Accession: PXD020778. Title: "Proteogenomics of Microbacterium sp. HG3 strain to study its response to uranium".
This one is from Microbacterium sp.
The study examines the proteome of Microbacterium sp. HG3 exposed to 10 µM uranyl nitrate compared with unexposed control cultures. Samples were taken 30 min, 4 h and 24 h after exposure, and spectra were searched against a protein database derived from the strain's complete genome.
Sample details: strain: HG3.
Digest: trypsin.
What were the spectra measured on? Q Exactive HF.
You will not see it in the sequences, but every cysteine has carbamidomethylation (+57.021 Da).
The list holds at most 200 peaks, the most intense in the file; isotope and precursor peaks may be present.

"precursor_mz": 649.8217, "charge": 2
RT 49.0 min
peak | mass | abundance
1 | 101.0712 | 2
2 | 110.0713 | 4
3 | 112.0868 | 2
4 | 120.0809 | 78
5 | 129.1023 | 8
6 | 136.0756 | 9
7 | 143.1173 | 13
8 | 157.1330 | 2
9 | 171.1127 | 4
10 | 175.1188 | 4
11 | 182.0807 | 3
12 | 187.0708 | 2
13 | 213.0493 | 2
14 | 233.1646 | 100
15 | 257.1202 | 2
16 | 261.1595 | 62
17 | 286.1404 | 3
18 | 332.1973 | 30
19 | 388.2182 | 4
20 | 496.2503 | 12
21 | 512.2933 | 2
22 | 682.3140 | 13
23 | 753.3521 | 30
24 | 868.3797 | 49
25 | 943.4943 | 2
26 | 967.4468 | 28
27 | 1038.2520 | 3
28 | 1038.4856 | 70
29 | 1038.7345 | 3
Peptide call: FIAVDAADRASY (99%)
Calculated monoisotopic mass: 1297.6303 Da; Intensity explained: 93%; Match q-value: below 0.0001; Precursor neutral mass: 1297.629 Da; Stretches of unproven order: F1-I2, A7-D8, R9-S11
Explained peaks: 112.09 = Imm-R-NH3, 120.08 = Imm-F, 136.08 = Imm-Y, 143.12 = internal AV-CO, 171.11 = internal AV, 182.08 = y1, 187.07 = internal DA, 233.16 = a2, 261.16 = b2, 286.14 = internal AVD, 332.20 = b3, 496.25 = y4, 682.31 = y6, 753.35 = y7, 868.38 = y8, 967.45 = y9, 1038.49 = y10